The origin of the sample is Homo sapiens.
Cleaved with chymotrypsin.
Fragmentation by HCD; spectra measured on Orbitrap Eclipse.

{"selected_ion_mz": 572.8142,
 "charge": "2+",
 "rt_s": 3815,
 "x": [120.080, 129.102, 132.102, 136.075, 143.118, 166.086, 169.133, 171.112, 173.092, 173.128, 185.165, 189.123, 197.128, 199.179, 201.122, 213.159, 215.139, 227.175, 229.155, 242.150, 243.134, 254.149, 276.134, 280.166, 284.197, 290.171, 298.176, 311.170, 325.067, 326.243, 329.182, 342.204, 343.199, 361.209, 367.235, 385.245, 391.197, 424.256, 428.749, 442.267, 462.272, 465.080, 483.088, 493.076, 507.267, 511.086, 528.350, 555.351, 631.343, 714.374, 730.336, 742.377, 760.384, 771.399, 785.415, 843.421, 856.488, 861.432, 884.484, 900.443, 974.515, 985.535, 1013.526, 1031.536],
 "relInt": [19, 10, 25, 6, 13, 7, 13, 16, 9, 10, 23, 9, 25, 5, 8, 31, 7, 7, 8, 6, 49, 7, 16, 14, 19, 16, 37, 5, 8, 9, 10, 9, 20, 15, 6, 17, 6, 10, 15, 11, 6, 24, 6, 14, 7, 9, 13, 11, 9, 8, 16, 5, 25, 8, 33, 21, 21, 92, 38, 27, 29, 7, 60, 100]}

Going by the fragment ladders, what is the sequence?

The precursor at m/z 572.8142 with charge 2+ has a neutral mass of 1143.614 Da.

y series from the C-terminal end, starting value H2O + H+ (19.018):
y1 132.102: +113.084 = L/I
y? 631.343: +499.241 = an open gap
y? 760.384: +129.041 = E
y? 861.432: +101.048 = T
y? 974.515: +113.083 = L/I
y? 1031.536: +57.021 = G
Subtracting the last y ion from MH+: 113.09 = L/I

b ions read from the N-terminal end; the starting point is a proton (1.007):
b2 171.112: +170.105 = a mass that would fit A + V, or G + L/I
b3 284.197: +113.085 = L/I
b4 385.245: +101.048 = T
b? 785.415: +400.170 = an open gap
b? 884.484: +99.069 = V
b? 1013.526: +129.042 = E
The whole peptide (MH+ - H2O) lies 113.08 above the last b ion, matching L/I

b 785.415 plus y 631.343 differs from the neutral mass plus two protons by 271.13 = a mass that would fit D + R

What the steps support is LGLTE(271.13 Da)VEL; they leave the rest open. Any L could be I.

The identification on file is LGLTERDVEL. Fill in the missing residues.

- RD: calculated 271.128, observed 271.13
The peptide's calculated mass is 1143.614 Da.

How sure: firm
Fragment annotation: 132.10 y1; 143.12 a2; 171.11 b2; 197.13 int. LT-H2O; 215.14 int. LT; 243.13 y2-H2O; 284.20 b3; 342.20 y3-H2O; 367.24 b4-H2O; 385.25 b4; 507.27 b9^2; 631.34 y5; 742.38 y6-H2O; 760.38 y6; 785.42 b7; 843.42 y7-H2O; 856.49 a8; 861.43 y7; 884.48 b8; 974.52 y8; 985.54 a9; 1013.53 b9; 1031.54 y9